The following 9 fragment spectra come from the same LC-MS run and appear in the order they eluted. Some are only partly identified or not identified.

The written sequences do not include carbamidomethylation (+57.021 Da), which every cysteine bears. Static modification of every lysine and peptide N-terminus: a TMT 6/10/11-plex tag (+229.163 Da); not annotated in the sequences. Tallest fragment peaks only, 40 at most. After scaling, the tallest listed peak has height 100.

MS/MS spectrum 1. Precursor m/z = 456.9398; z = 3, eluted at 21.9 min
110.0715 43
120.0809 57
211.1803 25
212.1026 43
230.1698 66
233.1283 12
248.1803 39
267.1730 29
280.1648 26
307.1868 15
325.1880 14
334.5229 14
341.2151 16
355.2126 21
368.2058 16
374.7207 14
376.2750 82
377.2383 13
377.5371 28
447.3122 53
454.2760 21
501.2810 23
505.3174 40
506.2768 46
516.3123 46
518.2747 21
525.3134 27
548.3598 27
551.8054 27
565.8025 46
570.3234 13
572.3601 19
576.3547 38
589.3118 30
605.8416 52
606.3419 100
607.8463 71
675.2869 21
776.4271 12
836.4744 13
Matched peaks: 376.28: y1 +K, 505.32: y2 +E, 576.35: y3 +A, 836.47: y5 +PY, 377.24: b1 +F, 267.17: b2^2+ +R, 280.16: y3-17^2+, 516.31: b2-17, 307.19: b3-17^2+, 776.43: b4-17, 120.08: immonium F, 230.17: cleaved tag
Best candidate: FRPYAEK
Estimated confidence: 99%
PTMs: only the fixed ones
Theoretical neutral mass: 1367.7967 Da
Precursor mass error: +0.6 ppm
Share of listed intensity explained: 33%
Protein: ATP synthase gamma chain (atpG, A0A6P1ZK43)

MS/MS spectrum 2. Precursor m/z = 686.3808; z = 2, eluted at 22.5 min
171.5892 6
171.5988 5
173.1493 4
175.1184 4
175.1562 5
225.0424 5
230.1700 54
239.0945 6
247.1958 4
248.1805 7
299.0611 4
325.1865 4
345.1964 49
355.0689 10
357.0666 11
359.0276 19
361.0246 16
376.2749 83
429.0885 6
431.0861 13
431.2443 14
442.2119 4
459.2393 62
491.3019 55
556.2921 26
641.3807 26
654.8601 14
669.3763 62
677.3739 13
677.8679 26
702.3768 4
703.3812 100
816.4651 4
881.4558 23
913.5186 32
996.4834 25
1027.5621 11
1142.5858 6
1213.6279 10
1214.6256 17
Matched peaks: 376.27: y1 +K, 491.30: y2 +D, 703.38: y4 +PD, 816.47: y5 +I, 913.52: y6 +P, 1027.56: y7 +N, 345.20: b1 +D, 459.24: b2 +N, 556.29: b3 +P, 669.38: b4 +I, 881.46: b6 +PD, 996.48: b7 +D, 442.21: b2-17, 431.24: a2, 641.38: a4, 677.37: precursor-18^2+, 677.87: precursor-17^2+, 325.19: int. NPI, 230.17: cleaved tag
Best candidate: DNPIPDDK
Estimated confidence: 99%
PTMs: only the fixed ones
Theoretical neutral mass: 1370.7447 Da
Precursor mass error: +1.7 ppm
Share of listed intensity explained: 79%
Protein: ParB/Sulfiredoxin domain-containing protein (E8L03_15305, A0ABX6NI30)

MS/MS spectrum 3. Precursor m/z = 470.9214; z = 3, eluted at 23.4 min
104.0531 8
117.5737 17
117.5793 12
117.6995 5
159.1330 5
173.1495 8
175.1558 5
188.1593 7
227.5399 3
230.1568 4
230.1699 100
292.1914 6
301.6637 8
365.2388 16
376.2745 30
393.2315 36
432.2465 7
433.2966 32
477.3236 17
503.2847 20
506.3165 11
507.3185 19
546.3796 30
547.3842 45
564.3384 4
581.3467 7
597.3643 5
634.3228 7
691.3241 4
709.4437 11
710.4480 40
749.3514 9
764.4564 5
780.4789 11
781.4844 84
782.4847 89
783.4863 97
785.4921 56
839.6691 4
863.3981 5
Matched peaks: 376.27: y1 +K, 477.32: y2 +T, 432.25: b2 +MA, 503.28: b3 +A, 634.32: b4 +M, 749.35: b5 +D, 863.40: b6 +N, 230.16: y2-18^2+, 104.05: immonium M, 230.17: cleaved tag
Best candidate: MAAMDNATK
Estimated confidence: 90%
PTMs: only the fixed ones
Theoretical neutral mass: 1409.7413 Da
Precursor mass error: +0.8 ppm
Share of listed intensity explained: 23%
Protein: ATP synthase gamma chain (atpG, A0A6P1ZK43)

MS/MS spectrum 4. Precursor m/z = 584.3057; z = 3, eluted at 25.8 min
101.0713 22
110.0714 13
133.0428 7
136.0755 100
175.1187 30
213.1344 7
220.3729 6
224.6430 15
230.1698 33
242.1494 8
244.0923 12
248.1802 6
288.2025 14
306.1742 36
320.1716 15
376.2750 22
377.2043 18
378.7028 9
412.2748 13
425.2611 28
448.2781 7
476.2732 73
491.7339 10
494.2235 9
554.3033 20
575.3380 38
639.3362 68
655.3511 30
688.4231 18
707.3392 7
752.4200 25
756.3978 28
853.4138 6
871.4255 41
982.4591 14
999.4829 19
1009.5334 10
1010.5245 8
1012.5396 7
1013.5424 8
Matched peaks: 175.12: y1 +R, 288.20: y2 +L, 425.26: y3 +H, 213.13: y3^2+, 554.30: y4 +E, 655.35: y5 +T, 756.40: y6 +T, 378.70: y6^2+, 871.43: y7 +D, 999.48: y8 +Q, 377.20: b1 +M(ox), 476.27: b2 +V, 639.34: b3 +Y, 752.42: b4 +L, 853.41: y7-18, 982.46: y8-17, 491.73: y8-17^2+, 412.27: b2-64, 575.34: b3-64, 688.42: b4-64, 448.28: a2, 242.15: int. LQ, 244.09: int. QD, 101.07: immonium Q, 110.07: immonium H, 136.08: immonium Y, 230.17: cleaved tag
Best candidate: M(ox)VYLQDTTEHLR
Estimated confidence: 99%
PTMs: oxidation on M1
Theoretical neutral mass: 1749.8923 Da
Precursor mass error: +1.7 ppm
Share of listed intensity explained: 82%

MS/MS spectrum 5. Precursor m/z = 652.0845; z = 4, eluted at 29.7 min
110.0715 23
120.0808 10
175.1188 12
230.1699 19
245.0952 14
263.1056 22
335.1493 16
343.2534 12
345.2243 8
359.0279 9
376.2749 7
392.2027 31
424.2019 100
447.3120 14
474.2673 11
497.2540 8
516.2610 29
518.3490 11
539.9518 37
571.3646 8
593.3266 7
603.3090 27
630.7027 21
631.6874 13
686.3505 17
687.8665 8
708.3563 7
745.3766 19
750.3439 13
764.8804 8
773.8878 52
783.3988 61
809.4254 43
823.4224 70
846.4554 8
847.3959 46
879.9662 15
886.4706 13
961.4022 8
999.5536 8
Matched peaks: 175.12: y1 +R, 345.22: y3 +VA, 474.27: y4 +E, 603.31: y5 +E, 750.34: y6 +M(ox), 847.40: y7 +P, 424.20: y7^2+, 571.36: b3 +VLE, 886.47: b6 +EGE, 999.55: b7 +I, 687.87: b10^2+ +HTH, 745.38: b11^2+ +D, 497.25: b11^3+, 773.89: b12^2+ +G, 516.26: b12^3+, 823.42: b13^2+ +V, 879.97: b14^2+ +I, 686.35: y6-64, 783.40: y7-64, 392.20: y7-64^2+, 764.88: b12-18^2+, 245.10: int. PM(ox), 110.07: immonium H, 230.17: cleaved tag
Best candidate: VLEEGEIHTHDGVIPM(ox)EEVAR
Estimated confidence: 99%
PTMs: oxidation on M16
Theoretical neutral mass: 2604.3057 Da
Precursor mass error: +1.2 ppm
Share of listed intensity explained: 71%
Protein: tRNA (adenine(58)-N(1))-methyltransferase TrmI (DQK91_10115, A0A6P1ZGX2)

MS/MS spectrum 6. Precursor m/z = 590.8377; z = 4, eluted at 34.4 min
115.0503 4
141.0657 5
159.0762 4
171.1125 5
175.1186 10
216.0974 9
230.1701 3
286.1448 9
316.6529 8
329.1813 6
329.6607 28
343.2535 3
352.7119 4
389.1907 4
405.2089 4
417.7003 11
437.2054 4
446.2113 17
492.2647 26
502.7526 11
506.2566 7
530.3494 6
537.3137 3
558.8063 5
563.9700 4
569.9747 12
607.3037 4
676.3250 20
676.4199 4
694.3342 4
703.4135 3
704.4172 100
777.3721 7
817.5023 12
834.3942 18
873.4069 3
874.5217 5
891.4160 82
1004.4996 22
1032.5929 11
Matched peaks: 530.35: y3 +PGK, 343.25: b1 +I, 230.17: cleaved tag
Best candidate: IPYANPEEACKVPGK
Estimated confidence: 60%

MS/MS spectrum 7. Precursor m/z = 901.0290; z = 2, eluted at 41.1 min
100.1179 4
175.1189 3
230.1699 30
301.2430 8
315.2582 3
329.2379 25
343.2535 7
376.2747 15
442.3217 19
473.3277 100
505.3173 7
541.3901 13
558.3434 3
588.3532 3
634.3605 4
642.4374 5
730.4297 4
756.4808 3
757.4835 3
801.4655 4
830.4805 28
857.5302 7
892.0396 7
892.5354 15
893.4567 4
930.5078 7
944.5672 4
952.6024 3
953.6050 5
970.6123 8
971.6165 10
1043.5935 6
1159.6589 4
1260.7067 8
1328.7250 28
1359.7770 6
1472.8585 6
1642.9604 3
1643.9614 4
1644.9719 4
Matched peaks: 376.27: y1 +K, 473.33: y2 +P, 588.35: y3 +D, 343.25: b1 +L, 558.34: b3 +SQ, 730.43: b5 +TA, 801.47: b6 +A, 930.51: b7 +E, 1043.59: b8 +I, 1328.73: b11 +GLD, 315.26: a1, 230.17: cleaved tag
Best candidate: LSQTAAEIGLDPK
Estimated confidence: 99%
PTMs: only the fixed ones
Theoretical neutral mass: 1800.0399 Da
Precursor mass error: +2.0 ppm
Share of listed intensity explained: 49%
Protein: Glutamate synthase (DQK91_01375, A0A6P1ZLE9)

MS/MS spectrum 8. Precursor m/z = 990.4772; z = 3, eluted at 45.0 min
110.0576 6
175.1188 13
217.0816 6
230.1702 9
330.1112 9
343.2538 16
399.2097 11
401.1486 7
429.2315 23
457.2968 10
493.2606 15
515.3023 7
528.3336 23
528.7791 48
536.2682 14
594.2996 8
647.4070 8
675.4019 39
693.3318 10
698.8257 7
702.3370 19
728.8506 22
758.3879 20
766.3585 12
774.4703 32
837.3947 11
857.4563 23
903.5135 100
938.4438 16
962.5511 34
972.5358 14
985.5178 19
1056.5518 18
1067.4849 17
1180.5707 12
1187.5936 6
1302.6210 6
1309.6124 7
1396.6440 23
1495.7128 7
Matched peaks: 175.12: y1 +R, 399.21: y3 +SH, 536.27: y4 +H, 766.36: y6 +TE, 837.39: y7 +A, 938.44: y8 +T, 1067.48: y9 +E, 1180.57: y10 +L, 1309.61: y11 +E, 1396.64: y12 +S, 698.83: y12^2+, 1495.71: y13 +V, 515.30: b3 +VAD, 758.39: b5 +EN, 857.46: b6 +V, 985.52: b7 +Q, 1056.55: b8 +A, 1187.59: b9 +M, 1302.62: b10 +D, 429.23: int. VSEL, 230.17: cleaved tag
Best candidate: VADENVQAMDTAVSELETATEHSHR
Estimated confidence: 99%
PTMs: only the fixed ones
Theoretical neutral mass: 2968.4035 Da
Precursor mass error: +2.1 ppm
Share of listed intensity explained: 40%

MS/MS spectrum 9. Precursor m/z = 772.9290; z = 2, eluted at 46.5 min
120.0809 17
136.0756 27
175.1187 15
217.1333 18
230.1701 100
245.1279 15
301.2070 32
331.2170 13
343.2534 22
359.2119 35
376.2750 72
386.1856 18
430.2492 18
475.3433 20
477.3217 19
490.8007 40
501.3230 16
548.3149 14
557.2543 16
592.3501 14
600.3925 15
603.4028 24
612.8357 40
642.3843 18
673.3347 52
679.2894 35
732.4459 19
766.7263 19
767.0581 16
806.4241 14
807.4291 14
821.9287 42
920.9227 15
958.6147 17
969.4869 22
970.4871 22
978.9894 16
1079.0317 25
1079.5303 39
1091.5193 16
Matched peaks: 175.12: y1 +R, 301.21: b1 +A, 386.19: y3-17, 230.17: cleaved tag
Best candidate: AIELLQGGMPMR
Estimated confidence: 60%

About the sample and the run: The sample was obtained from Oceanidesulfovibrio marinus. Sample conditions: run type: fraction series; strain: CS1; material: cells. Protease for the digest: trypsin. Instrument and fragmentation method: Q Exactive Plus, HCD.